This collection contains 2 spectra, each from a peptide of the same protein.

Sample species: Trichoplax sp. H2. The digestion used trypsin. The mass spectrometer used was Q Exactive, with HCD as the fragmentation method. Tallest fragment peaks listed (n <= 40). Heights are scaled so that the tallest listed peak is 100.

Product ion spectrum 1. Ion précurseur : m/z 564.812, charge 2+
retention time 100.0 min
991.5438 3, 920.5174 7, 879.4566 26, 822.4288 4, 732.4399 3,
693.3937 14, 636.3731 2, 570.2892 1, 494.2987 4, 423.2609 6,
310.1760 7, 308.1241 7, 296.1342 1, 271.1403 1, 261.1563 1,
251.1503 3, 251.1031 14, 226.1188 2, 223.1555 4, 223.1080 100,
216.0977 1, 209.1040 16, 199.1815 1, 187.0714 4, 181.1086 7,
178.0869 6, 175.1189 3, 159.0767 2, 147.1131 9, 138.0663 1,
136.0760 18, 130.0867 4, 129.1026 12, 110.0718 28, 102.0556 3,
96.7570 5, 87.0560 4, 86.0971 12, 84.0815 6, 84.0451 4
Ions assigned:
y1	175.12
y6	732.44
y8	920.52
b2	209.10
b3	296.13
a2	181.11
imm L/I	86.10
imm H	110.07
Call: HASTPFVTIR, almost certain
Probably mixed in: SYGEGAAALYK, 2+, precursor 565.28. Ions: y1 147.11, b2 251.10, b3 308.12, y2 310.18, y3 423.26, y4 494.30, y6 636.37, y7 693.39, y8 822.43, y9 879.46

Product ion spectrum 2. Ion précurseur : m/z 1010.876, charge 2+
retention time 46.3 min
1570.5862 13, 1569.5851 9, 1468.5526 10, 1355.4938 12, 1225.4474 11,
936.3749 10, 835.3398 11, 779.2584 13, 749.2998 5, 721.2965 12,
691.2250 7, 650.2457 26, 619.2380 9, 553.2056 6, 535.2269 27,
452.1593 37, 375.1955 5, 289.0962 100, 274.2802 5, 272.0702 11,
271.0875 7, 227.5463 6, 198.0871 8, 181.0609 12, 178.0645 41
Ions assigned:
y3	375.20
y4	535.23
y5	650.25
y6	721.30
y7	835.34
y8	936.37
y10	1225.45
y12	1468.55
y13	1569.59
b2	289.10
b3	452.16
b4	553.21
b2-H2O	271.09
b2-NH3	272.07
b6-NH3	779.26
y13 13C	1570.59
Call: C(cam)QYTNEC(cam)ETNADC(cam)NNK, almost certain

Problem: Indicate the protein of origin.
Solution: DOMON domain-containing protein (TRIADDRAFT_64351, B3SB41, Trichoplax adhaerens).

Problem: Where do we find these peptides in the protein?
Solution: CQYTNECETNADCNNK (196-211), HASTPFVTIR (725-734).

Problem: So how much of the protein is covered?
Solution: The covered part amounts to 26 of 776 residues (3%).